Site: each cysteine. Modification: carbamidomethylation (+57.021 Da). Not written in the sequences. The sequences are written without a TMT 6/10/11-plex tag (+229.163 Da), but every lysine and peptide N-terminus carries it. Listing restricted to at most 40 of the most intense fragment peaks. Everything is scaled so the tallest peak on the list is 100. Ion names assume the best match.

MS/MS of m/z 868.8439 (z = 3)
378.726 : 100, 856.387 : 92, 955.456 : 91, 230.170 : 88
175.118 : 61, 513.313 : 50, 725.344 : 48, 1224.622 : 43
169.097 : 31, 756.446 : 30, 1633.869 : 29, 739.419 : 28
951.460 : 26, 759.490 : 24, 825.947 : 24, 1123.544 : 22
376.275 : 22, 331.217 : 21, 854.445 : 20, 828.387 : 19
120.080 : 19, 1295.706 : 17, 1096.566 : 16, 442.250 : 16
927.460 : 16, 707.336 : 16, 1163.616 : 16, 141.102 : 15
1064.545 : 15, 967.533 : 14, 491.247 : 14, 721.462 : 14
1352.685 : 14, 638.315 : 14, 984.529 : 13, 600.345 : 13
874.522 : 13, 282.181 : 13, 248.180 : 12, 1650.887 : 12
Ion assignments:
230.170 → whole tag
331.217 → a1
376.275 → y1
721.462 → y10(2+)
759.490 → y6
874.522 → y7
951.460 → b6
1064.545 → b7
1163.616 → b8
Best match: ENLSYDLVPLKN[Deamidated]GGVGIK
Reliability: 85%
Competing matches: n/a
Mods: deamidation on N12; Chemical formula: C110[13C]12H201N24[15N]3O34; Precursor mass error: -1.7 ppm; Explained intensity: 21%; Cleavages seen: 6 of 17; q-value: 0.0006; Protein: Heat shock protein 105 kDa (HSPH1, Q92598); Protein positions: 85-102; Observed mass: 2603.510 Da

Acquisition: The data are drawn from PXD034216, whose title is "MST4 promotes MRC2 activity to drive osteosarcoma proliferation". The sample analysed here came from Homo sapiens. Cell pellets lysed in SDT buffer, FASP trypsin digestion, TMT 6-plex labelling, high-pH reverse-phase fractionation, nanoLC C18 separation, Orbitrap data-dependent top10 HCD acquisition in positive mode. Sample conditions: strain: SaOS-2; material: osteosarcoma cells; tmt mix: MST4 overexpression and empty vector control, three replicates each. Proteins were digested with trypsin. Acquisition details: instrument Orbitrap Fusion, fragmentation HCD.